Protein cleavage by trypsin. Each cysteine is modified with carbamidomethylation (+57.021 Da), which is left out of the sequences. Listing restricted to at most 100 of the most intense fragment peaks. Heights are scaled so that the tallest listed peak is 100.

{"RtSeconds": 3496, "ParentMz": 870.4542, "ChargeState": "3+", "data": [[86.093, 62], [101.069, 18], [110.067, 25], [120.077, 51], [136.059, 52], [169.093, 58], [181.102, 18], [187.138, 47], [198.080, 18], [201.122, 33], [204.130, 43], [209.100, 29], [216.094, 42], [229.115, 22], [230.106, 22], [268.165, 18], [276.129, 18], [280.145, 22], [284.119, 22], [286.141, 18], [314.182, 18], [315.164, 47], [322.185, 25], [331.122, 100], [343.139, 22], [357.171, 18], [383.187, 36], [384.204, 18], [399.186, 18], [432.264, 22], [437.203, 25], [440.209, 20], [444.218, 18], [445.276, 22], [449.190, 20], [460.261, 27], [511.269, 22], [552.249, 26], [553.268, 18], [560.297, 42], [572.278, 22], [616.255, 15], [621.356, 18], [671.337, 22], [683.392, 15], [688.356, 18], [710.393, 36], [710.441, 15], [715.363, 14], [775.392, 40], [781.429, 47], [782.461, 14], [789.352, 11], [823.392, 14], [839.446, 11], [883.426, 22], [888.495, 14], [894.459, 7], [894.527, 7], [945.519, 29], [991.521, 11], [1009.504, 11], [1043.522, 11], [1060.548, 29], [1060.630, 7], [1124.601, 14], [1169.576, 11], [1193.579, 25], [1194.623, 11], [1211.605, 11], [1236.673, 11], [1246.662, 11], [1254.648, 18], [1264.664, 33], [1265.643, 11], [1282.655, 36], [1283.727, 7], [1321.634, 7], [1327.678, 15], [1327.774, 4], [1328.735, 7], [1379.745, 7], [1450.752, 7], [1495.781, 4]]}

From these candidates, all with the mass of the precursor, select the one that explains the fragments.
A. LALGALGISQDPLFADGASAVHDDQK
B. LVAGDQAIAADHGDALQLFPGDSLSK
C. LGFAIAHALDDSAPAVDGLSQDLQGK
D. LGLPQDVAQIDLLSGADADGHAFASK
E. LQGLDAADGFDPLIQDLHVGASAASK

C = LGFAIAHALDDSAPAVDGLSQDLQGK.

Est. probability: 99%
Assigned peaks: Imm-L/I (86.093) | Imm-Q (101.069) | y2 (204.130) | int PAV (268.165) | int GFA (276.129) | int AHA (280.145) | int AVD (286.141) | y3-H2O (314.182) | y3-NH3 (315.164) | int IAH (322.185) | int SQD (331.122) | int QDL (357.171) | int PAVD (383.187) | int PAVDG (440.209) | y4 (445.276) | y5 (560.297) | y6-NH3 (671.337) | y6 (688.356) | b7 (710.393) | y7 (775.392) | b8 (781.429) | y8 (888.495) | b9 (894.527) | y9 (945.519) | b10-H2O (991.521) | y10-NH3 (1043.522) | y10 (1060.548) | b11 (1124.601) | b12-H2O (1193.579) | b24-H2O²⁺ (1194.623) | b12 (1211.605) | a13 (1254.648) | b13-H2O (1264.664) | b13 (1282.655) | y13 (1327.678) | b14 (1379.745) | b15 (1450.752)